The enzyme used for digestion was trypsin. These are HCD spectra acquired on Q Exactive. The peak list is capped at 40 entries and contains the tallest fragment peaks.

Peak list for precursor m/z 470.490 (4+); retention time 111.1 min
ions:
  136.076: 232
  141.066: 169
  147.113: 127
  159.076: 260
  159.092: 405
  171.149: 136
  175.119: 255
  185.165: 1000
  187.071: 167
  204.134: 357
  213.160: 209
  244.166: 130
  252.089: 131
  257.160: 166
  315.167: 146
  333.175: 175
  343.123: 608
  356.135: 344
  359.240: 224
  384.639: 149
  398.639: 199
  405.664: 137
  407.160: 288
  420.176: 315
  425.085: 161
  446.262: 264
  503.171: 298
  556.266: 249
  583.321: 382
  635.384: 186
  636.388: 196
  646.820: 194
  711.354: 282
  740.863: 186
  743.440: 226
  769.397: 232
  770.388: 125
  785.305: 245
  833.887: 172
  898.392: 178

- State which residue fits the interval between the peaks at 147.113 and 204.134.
  The separation is 57.021, consistent with glycine (G) at residue mass 57.021.

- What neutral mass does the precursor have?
  In daltons, 1877.931, from (m/z − 1.00728) × 4.

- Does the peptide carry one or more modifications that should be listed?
  No, none to report.

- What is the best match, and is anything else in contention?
  LVGESTHSGEIWHLEGK 0.99

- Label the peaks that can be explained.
  185.165 is a(2); 159.092 is Imm-W; 583.321 is y(5); 204.134 is y(2); 446.262 is y(4); 159.076 is internal-GE-CO; 556.266 is y(15)+++; 769.397 is y(6); 213.160 is b(2); 646.820 is y(11)++; 740.863 is y(13)++; 333.175 is y(3); 833.887 is y(15)++; 187.071 is internal-GE; 315.167 is y(3)-H2O; 147.113 is y(1); 770.388 is y(6) M+1

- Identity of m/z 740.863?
  That peak, m/z 740.863, is y(13)++: the last 13 residues (STHSGEIWHLEGK), charge 2+.

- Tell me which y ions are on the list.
  y1, y2, y3, y4, y5, y6, y11, y13 and y15.